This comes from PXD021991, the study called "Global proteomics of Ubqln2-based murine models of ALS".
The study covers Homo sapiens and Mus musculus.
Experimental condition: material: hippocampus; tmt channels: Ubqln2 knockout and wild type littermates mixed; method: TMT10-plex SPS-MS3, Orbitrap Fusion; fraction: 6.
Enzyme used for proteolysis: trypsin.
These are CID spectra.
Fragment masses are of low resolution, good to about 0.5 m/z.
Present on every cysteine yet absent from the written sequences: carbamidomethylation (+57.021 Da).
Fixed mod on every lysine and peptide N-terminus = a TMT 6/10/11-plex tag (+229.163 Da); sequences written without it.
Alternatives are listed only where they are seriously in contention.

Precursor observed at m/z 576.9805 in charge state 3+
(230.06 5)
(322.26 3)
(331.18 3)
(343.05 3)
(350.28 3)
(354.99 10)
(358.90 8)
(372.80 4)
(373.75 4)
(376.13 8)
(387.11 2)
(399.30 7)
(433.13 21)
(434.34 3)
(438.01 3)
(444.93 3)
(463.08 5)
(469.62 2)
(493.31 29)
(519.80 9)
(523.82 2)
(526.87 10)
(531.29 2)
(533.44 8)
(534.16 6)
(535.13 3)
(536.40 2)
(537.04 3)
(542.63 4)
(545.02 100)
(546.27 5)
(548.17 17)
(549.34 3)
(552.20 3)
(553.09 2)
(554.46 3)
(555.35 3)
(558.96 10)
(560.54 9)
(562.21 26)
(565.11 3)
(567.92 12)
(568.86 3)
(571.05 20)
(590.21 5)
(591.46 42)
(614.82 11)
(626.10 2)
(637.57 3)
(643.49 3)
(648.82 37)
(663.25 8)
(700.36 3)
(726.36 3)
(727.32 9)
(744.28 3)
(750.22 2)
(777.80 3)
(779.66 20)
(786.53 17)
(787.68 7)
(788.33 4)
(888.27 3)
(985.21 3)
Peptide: REQTPPQDDGK
Conf.: 99%
Modifications: only the fixed ones; Elemental formula: C67[13C]8H123N19[15N]2O25; Calculated mass: 1727.9208 Da; Mass error: -0.7 ppm; Intensity explained: 35%; Backbone bonds with an ion: 7 of 10
Fragment annotation:
mz,ion
376.13,y1
433.13,y2
469.62,b6^2
493.31,y7^2
548.17,y3
549.34,y3 isotope
571.05,parent-18^3
591.46,b8^2
648.82,b9^2
663.25,y4
727.32,b4-17
744.28,b4
888.27,y6